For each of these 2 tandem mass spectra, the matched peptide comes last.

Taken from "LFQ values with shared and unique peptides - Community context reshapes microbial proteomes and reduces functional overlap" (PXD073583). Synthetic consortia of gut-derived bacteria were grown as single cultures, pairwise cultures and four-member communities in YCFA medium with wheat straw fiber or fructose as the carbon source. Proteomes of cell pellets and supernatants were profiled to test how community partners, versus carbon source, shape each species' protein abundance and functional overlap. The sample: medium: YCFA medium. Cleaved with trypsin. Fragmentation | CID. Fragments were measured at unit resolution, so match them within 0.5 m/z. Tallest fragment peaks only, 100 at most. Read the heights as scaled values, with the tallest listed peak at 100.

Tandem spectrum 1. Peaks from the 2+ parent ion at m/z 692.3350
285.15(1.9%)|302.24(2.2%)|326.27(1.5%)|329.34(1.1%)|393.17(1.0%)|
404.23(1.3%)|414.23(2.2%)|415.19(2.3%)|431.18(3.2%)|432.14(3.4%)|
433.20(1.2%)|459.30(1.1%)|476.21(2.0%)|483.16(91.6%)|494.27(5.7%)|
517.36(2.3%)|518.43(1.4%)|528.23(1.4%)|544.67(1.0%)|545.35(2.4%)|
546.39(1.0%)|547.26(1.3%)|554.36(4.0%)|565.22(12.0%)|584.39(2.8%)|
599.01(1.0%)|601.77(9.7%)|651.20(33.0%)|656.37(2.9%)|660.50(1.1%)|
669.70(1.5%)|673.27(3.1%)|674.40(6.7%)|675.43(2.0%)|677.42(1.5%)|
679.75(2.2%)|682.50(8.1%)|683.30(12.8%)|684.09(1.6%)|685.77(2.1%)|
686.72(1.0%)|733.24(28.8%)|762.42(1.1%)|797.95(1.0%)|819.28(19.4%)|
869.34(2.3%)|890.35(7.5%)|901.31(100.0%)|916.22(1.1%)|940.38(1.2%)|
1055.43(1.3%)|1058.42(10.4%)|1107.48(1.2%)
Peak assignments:
483.16  y4
651.20  y6
819.28  y8
890.35  y9
1058.42  y11
494.27  b5
565.22  b6
733.24  b8
901.31  b10
683.30  precursor-18(2+)
Best candidate: EPVPAAPAPAPGM(+15.99)Y
Match confidence: very high, 99%
Precursor mass error: +1.0 ppm | Explained intensity: 77% | Bonds covered: 5 of 13 | Protein's organism: Butyrivibrio fibrisolvens

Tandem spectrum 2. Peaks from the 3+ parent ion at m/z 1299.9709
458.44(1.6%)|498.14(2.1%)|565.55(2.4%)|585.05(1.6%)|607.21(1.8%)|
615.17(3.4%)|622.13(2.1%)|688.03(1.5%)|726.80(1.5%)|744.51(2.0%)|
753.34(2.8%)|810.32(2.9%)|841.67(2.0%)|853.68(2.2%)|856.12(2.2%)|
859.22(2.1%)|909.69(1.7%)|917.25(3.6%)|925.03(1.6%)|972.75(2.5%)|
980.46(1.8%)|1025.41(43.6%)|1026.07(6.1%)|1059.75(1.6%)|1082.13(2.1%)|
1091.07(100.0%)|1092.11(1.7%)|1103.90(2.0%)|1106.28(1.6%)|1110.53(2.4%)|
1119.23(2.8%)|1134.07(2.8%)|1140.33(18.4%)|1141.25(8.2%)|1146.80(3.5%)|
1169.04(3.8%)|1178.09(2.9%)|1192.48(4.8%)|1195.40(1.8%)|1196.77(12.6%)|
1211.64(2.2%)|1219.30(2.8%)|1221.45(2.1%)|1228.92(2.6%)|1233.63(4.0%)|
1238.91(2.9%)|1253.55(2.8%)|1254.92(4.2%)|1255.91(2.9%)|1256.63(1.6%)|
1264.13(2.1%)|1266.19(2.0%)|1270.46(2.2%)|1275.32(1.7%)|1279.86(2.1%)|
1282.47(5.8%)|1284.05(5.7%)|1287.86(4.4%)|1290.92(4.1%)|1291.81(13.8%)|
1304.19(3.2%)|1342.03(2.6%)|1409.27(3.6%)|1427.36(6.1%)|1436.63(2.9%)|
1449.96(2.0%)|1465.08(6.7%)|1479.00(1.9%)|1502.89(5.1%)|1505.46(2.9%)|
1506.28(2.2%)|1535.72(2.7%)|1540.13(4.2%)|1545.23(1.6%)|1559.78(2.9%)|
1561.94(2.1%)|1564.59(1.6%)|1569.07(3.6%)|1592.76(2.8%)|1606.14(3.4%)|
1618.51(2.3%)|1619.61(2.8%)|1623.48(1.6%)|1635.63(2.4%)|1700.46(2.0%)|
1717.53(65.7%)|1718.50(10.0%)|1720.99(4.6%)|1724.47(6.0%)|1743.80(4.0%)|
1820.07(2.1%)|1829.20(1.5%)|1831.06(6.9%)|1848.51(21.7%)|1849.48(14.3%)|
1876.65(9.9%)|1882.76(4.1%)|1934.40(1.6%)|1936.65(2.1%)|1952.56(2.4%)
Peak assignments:
1025.41  y20(2+)
1091.07  y21(2+)
1140.33  y22(2+)
1196.77  y23(2+)
1535.72  y29(2+)
1717.53  b16
1119.23  b21(2+)
1427.36  b27(2+)
1720.99  b33(2+)
1876.65  b36(2+)
1718.50  b16 13C
Best candidate: VSSIEQAIDEGYNVIVMPGYAFAEAVVETAGDNPDVK
Match confidence: high, 90%
Precursor mass error: +6.2 ppm | Explained intensity: 48% | Bonds covered: 9 of 36 | Protein's organism: Butyrivibrio fibrisolvens